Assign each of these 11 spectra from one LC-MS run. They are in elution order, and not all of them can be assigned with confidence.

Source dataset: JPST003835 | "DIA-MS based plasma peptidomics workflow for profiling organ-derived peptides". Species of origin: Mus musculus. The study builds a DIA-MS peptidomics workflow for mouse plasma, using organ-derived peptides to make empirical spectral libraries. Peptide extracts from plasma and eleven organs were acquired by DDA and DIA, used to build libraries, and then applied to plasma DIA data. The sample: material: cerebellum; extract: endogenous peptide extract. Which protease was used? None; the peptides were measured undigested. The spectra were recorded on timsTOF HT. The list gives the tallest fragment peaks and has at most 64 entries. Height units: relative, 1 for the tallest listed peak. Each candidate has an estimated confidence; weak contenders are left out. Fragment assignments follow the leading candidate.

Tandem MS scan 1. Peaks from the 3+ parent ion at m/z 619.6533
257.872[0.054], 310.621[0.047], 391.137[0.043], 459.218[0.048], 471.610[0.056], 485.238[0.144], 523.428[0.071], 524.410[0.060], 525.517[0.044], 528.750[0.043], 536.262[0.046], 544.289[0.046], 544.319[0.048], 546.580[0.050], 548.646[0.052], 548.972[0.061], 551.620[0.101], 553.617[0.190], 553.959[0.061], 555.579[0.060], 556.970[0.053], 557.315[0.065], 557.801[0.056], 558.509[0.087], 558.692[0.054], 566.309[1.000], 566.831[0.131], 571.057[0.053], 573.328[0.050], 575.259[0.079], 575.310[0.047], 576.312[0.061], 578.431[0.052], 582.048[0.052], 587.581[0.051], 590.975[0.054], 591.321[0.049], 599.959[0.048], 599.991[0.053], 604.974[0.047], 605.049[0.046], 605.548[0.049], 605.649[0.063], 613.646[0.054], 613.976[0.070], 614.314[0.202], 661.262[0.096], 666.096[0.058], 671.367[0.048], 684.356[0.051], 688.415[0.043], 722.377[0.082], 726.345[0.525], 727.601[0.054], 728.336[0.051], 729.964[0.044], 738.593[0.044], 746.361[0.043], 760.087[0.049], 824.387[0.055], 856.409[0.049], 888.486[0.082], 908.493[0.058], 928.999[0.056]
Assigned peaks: 591.321 is y5, 888.486 is y8, 566.309 is y10++, 726.345 is b6, 485.238 is b8++, 684.356 is b12++, 557.315 is y10-H2O++, 557.801 is y10-NH3++, 613.646 is parent-H2O+++, 613.976 is parent-NH3+++
Sequence: REEPVDSRTPVTERVS (prob. 90%)
Elemental formula: C76H129N25O29
Organism: Mus musculus
Precursor neutral mass: 1855.938 Da
Stretches of unproven order: R1-D6, S7-R8, T9-V11, E13-S16

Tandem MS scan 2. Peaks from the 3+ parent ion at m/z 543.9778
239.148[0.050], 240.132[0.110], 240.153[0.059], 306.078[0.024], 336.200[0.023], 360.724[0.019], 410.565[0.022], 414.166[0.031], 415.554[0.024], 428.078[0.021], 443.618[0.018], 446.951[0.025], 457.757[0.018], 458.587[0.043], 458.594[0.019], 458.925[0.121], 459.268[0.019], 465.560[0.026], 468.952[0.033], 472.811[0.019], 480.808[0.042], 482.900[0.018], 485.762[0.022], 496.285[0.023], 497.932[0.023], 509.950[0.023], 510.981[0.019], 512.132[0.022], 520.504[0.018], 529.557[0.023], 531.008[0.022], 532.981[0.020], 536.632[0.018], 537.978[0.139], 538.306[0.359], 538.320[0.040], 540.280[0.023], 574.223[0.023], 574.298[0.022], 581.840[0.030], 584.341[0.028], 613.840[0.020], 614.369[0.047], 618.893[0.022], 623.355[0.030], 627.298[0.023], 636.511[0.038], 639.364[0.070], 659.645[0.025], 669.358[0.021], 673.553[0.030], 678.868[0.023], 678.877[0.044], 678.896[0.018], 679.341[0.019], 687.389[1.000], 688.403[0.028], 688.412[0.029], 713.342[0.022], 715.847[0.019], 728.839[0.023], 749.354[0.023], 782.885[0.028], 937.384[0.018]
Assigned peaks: 480.808 is y7++, 538.320 is y8++, 581.840 is y9++, 687.389 is y12++, 458.594 is y12+++, 678.877 is y12-NH3++, 239.148 is b2-H2O, 240.132 is b2-NH3, 336.200 is b3-H2O, 537.978 is parent-H2O+++, 538.306 is parent-NH3+++
Sequence: QKPGGSDFLRKRLQ (prob. 90%)
Elemental formula: C71H120N24O20
Organism: Mus musculus
Precursor neutral mass: 1628.912 Da
Stretches of unproven order: Q1-K2, P3-G5, F8-Q14

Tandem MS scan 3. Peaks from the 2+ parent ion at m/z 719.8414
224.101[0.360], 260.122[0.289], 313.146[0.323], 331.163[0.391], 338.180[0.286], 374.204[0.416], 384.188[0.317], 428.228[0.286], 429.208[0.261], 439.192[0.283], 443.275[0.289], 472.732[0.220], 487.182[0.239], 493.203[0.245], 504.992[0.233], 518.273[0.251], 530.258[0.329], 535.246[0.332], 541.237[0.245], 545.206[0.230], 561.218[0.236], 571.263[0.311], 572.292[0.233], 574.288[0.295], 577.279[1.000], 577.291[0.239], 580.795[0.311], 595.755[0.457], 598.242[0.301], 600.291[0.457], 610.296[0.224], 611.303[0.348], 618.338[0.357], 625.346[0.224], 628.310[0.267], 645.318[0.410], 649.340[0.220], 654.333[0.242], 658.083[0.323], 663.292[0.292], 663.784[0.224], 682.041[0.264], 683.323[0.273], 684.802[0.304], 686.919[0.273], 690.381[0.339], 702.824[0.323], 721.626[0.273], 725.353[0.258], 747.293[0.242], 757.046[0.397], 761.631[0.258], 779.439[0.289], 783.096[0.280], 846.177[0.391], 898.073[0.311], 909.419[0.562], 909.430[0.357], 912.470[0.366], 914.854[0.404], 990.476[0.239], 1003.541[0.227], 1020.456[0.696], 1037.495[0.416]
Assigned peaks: 577.279 is y5, 909.419 is y8, 1037.495 is y9, 260.122 is b3, 331.163 is b4, 530.258 is b6, 645.318 is b13++, 1020.456 is y9-NH3, 384.188 is b5-H2O, 428.228 is KGNQ internal
Sequence: ATSAAQNAFKGNQM (prob. 90%)
Elemental formula: C59H95N19O21S
Organism: Mus musculus
Precursor neutral mass: 1437.668 Da
Stretches of unproven order: A1-S3, N7-F9, K10-Q13

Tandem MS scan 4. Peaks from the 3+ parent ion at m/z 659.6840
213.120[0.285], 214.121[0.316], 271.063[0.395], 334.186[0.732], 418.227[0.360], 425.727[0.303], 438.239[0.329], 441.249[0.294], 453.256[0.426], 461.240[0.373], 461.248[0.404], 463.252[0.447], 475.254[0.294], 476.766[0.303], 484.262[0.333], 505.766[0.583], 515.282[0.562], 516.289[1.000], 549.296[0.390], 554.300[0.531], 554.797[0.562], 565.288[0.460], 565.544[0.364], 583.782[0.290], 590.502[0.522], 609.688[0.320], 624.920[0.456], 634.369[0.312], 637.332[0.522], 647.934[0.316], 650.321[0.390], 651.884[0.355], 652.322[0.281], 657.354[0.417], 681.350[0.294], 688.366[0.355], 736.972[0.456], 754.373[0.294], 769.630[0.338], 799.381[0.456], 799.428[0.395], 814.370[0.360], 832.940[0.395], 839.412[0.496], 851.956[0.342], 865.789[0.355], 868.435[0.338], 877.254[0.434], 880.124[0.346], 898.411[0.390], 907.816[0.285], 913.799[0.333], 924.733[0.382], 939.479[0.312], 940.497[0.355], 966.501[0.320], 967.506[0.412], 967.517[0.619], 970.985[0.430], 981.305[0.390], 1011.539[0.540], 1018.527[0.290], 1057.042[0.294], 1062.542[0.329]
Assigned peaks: 418.227 is y4, 515.282 is y5, 657.354 is y7, 799.428 is y9, 967.517 is y11, 484.262 is y11++, 214.121 is b3, 868.435 is b11, 939.479 is b12, 475.254 is y11-H2O++
Sequence: AAAAPAAAATTAAPAAAAAPAKAE (prob. 90%)
Elemental formula: C85H141N25O29
Organism: Mus musculus
Precursor neutral mass: 1976.030 Da
Stretches of unproven order: A4-T11, P14-A15, A21-E24

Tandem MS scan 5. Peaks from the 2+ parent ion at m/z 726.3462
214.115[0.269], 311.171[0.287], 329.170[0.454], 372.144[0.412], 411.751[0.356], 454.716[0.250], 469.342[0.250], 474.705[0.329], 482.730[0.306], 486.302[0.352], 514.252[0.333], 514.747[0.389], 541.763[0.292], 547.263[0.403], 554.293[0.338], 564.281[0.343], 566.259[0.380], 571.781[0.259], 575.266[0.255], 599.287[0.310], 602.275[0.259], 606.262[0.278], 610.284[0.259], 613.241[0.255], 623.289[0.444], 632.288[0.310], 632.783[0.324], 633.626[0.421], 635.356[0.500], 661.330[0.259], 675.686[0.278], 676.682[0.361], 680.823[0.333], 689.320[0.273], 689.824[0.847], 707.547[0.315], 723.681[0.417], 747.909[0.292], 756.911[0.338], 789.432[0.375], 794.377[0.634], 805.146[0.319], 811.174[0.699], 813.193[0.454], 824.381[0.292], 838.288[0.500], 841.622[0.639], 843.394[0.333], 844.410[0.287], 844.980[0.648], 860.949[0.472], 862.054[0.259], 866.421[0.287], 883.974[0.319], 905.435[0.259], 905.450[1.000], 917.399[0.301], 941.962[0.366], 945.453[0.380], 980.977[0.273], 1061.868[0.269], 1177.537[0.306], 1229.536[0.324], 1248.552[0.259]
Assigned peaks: 905.435 is y9, 547.263 is b5, 632.288 is b12++, 514.252 is b10-H2O++, 514.747 is b10-NH3++, 623.289 is b12-H2O++
Sequence: MKGETPVNSTMSIG (prob. 60%)
Precursor neutral mass: 1450.678 Da

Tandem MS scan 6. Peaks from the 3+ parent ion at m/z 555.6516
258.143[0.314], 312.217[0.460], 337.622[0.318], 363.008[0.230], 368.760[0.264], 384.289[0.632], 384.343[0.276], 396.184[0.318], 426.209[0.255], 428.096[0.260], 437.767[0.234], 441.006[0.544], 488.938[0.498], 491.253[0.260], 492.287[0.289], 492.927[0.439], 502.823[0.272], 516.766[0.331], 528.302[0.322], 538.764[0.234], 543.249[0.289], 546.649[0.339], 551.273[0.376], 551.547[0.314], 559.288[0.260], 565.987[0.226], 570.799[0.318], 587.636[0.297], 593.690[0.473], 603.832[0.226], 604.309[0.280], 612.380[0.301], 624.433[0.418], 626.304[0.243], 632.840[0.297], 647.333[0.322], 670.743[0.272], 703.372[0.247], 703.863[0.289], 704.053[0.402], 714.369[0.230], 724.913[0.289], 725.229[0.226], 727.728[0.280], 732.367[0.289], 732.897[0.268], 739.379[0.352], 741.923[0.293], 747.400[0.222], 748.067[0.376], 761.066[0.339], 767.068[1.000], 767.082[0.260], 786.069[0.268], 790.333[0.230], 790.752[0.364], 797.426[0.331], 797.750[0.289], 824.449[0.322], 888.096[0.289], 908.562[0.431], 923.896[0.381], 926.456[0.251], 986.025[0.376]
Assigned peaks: 312.217 is y5++, 368.760 is y6++, 908.562 is y8, 703.372 is b13++, 626.304 is b6-NH3, 739.379 is b7-H2O
Sequence: TVKAENNDGIHIILK (prob. 90%)
Elemental formula: C73H125N21O23
Organism: Mus musculus
Precursor neutral mass: 1663.933 Da
Stretches of unproven order: T1-N7, D8-G9, H11-I13, L14-K15

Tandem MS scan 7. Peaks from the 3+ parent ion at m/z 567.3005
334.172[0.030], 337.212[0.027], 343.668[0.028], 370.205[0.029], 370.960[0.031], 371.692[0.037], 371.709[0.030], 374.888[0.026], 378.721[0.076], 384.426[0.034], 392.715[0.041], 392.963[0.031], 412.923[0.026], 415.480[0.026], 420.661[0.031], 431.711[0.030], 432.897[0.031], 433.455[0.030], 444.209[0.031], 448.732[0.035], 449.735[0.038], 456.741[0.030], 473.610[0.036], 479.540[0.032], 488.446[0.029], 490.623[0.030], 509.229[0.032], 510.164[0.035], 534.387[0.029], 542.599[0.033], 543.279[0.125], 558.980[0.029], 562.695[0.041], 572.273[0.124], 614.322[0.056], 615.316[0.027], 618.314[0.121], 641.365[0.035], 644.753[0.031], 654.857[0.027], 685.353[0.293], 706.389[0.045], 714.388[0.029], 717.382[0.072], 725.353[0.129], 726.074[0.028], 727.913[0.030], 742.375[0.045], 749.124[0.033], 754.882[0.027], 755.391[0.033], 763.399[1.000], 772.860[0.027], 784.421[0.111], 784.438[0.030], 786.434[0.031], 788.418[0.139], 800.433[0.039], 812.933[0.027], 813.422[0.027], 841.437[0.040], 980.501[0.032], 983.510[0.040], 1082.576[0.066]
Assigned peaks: 618.314 is y6, 717.382 is y7, 788.418 is y8, 572.273 is b5, 685.353 is b6, 784.421 is b7, 392.715 is b7++, 456.741 is b8++, 983.510 is b9, 1082.576 is b10, 641.365 is b12++, 763.399 is b14++, 812.933 is b15++, 449.735 is y9-H2O++, 813.422 is y15-NH3++, 334.172 is b6-H2O++, 754.882 is b14-NH3++, 444.209 is KAED internal, 755.391 is b14-NH3++ isotope
Sequence: GKEQELVQAVKAEDVG (prob. 99%)
Elemental formula: C72H122N20O27
Organism: Mus musculus
Precursor neutral mass: 1698.880 Da
Stretches of unproven order: G1-E5, K11-A12, E13-D14

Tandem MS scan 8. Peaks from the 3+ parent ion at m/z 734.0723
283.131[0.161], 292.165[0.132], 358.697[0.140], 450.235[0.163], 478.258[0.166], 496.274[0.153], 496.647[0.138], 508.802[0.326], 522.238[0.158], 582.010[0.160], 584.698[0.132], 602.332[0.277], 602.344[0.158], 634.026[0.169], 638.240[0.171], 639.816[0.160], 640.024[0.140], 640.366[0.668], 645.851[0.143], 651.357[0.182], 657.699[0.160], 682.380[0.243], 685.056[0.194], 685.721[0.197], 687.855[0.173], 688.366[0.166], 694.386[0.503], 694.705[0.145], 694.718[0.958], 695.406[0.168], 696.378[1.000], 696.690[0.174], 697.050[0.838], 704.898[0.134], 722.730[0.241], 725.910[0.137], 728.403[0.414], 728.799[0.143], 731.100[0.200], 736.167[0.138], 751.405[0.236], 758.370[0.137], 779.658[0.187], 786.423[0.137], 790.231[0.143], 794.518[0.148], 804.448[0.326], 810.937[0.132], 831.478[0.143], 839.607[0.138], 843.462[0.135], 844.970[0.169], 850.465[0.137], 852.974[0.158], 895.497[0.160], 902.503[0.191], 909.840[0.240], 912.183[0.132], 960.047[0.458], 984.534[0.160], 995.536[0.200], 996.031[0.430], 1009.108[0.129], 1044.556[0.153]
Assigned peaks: 283.131 is y2, 682.380 is y6, 902.503 is y17++, 995.536 is y19++, 696.378 is y20+++, 508.802 is b10++, 844.970 is b17++, 895.497 is b18++, 751.405 is b15-NH3++, 786.423 is b16-H2O++, 728.403 is parent-NH3+++, 996.031 is y19++ isotope
Sequence: LPGELAKHAVSEGTKAVTKYT (prob. 90%)
Elemental formula: C98H162N26O31
Precursor neutral mass: 2199.195 Da
Stretches of unproven order: G3-E4, L5-V10, S11-K15, A16-V17, Y20-T21

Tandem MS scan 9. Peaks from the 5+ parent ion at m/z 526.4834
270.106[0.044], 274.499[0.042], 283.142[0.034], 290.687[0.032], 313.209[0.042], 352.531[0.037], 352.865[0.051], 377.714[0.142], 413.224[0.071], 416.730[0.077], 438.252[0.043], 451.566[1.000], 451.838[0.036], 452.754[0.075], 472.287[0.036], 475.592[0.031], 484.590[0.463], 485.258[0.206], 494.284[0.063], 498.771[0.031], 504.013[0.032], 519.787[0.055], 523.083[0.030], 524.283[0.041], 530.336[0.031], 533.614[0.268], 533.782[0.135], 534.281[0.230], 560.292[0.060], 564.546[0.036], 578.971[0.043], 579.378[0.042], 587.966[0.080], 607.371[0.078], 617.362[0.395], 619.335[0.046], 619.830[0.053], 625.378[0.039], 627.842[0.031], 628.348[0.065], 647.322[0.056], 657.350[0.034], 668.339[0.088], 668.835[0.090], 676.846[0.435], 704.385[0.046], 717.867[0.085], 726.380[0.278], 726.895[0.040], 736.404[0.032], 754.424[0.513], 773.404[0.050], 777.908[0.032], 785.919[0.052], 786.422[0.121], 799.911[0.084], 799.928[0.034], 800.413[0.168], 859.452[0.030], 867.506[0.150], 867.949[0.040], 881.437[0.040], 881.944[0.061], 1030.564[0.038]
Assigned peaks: 530.336 is y4, 617.362 is y5, 754.424 is y6, 377.714 is y6++, 867.506 is y7, 1030.564 is y8, 773.404 is y13++, 313.209 is b2, 619.335 is b11++, 413.224 is b11+++, 676.846 is b12++, 451.566 is b12+++, 726.380 is b13++, 484.590 is b13+++, 799.911 is b14++, 533.614 is b14+++, 881.437 is b15++, 587.966 is b15+++, 736.404 is y6-H2O, 881.944 is y15-NH3++, 416.730 is b7-NH3++, 533.782 is b9-NH3++, 668.339 is b12-NH3++, 717.867 is b13-NH3++, 523.083 is parent-NH3^5, 270.106 is PGD internal, 494.284 is LHSR internal, 668.835 is b12-NH3++ isotope
Sequence: RRPPGREAYPGDVFYLHSRLLE (prob. 90%)
Elemental formula: C119H182N36O32
Organism: Mus musculus
Precursor neutral mass: 2627.381 Da
Stretches of unproven order: P3-Y9, P10-G11, R19-E22

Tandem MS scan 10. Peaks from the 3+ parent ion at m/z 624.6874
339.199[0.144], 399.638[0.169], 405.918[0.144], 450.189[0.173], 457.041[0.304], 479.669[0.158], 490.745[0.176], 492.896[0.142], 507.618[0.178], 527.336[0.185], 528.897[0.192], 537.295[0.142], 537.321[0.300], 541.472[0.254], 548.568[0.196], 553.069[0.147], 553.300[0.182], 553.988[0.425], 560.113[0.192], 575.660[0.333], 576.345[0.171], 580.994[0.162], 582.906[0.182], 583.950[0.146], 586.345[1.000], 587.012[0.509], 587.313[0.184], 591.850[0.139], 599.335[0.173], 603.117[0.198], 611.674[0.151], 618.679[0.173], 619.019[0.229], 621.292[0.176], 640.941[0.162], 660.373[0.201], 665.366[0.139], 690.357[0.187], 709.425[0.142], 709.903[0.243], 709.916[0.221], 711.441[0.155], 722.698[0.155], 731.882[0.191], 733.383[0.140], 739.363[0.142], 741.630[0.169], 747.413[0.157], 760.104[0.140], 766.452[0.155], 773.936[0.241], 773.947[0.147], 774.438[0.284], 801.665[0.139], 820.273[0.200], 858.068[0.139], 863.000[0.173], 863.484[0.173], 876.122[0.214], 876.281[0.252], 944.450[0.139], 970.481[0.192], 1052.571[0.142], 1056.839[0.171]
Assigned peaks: 591.850 is y10++, 660.373 is y11++, 709.903 is y12++, 773.936 is y13++, 553.988 is y14+++, 586.345 is y15+++, 553.300 is b5, 690.357 is b6, 863.000 is b15++, 1052.571 is y9-NH3, 576.345 is b10-H2O++, 618.679 is parent-H2O+++, 619.019 is parent-NH3+++, 774.438 is y13++ isotope
Sequence: DPLQVHLPLRQIGEKE (prob. 90%)
Elemental formula: C83H138N24O25
Organism: Mus musculus
Precursor neutral mass: 1871.040 Da
Stretches of unproven order: L7-K15

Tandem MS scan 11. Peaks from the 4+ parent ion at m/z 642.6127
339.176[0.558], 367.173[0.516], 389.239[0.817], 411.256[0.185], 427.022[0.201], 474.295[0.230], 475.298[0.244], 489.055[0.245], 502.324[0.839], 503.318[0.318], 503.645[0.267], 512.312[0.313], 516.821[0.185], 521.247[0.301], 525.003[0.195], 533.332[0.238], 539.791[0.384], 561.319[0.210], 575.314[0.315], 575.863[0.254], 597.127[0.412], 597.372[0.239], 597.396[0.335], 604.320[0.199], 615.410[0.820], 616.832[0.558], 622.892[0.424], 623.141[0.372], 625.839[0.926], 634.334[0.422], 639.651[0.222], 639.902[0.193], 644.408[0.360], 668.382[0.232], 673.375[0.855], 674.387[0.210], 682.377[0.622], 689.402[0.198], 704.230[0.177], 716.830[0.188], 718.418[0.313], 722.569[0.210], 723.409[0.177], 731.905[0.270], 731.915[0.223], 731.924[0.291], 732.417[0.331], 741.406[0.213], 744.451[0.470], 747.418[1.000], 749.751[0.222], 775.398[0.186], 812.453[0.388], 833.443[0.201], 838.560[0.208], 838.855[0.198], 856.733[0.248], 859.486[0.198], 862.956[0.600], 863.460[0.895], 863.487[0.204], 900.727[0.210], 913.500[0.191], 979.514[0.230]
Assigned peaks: 389.239 is y3, 502.324 is y4, 615.410 is y5, 744.451 is y6, 367.173 is b4, 521.247 is b6, 634.334 is b7, 747.418 is b8, 539.791 is b11++, 575.314 is b12++, 625.839 is b13++, 682.377 is b14++, 731.915 is b15++, 862.956 is b17++, 597.396 is y5-H2O, 616.832 is b13-H2O++, 673.375 is b14-H2O++, 339.176 is a4, 732.417 is b15++ isotope, 863.460 is b17++ isotope
Sequence: ATGHPGIIPPHATLVFDVELLKLE (prob. 99%)
Elemental formula: C120H191N29O33
Organism: Mus musculus
Precursor neutral mass: 2566.422 Da
Stretches of unproven order: A1-H4, P5-G6, P9-H11, F16-D17, K22-E24